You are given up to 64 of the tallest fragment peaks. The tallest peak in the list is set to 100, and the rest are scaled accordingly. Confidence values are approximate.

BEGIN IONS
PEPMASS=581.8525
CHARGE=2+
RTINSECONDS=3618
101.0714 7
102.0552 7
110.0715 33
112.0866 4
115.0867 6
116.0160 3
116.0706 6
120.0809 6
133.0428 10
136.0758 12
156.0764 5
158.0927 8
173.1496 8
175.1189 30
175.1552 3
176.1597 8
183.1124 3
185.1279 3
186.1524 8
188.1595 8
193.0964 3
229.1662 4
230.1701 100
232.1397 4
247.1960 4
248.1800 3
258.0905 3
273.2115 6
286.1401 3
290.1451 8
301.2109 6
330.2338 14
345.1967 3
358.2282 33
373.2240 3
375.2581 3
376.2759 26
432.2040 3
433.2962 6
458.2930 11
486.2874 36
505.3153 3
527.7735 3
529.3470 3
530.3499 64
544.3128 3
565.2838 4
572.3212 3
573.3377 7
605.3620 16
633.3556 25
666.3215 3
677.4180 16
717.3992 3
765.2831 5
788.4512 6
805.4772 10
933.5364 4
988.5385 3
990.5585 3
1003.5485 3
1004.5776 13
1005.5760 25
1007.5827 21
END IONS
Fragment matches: 376.2759 (y1 +K(tmt)) | 433.2962 (y2 +G) | 530.3499 (y3 +P) | 677.4180 (y4 +F) | 805.4772 (y6 +AG) | 358.2282 (b2 +(tmt)-GA) | 486.2874 (b4 +AG) | 633.3556 (b5 +F) | 788.4512 (y6-NH3) | 330.2338 (a2) | 458.2930 (a4) | 605.3620 (a5) | 573.3377 (p-NH3 2+) | 120.0809 (F immonium) | 230.1701 (tag ion)
Proposed peptide: (tmt)-GAAGFPGK(tmt)
ID confidence: low, 50%
Could also be: (tmt)-GAAFGPGK(tmt), very low, 25%
These differ by one swap of neighbours.

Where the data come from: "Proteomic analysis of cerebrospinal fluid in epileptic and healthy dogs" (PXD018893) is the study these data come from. The sample under study is from Canis lupus familiaris. The sample: material: cerebrospinal fluid. Peptides were produced with trypsin as the protease. The instrument in this experiment was Q Exactive Plus.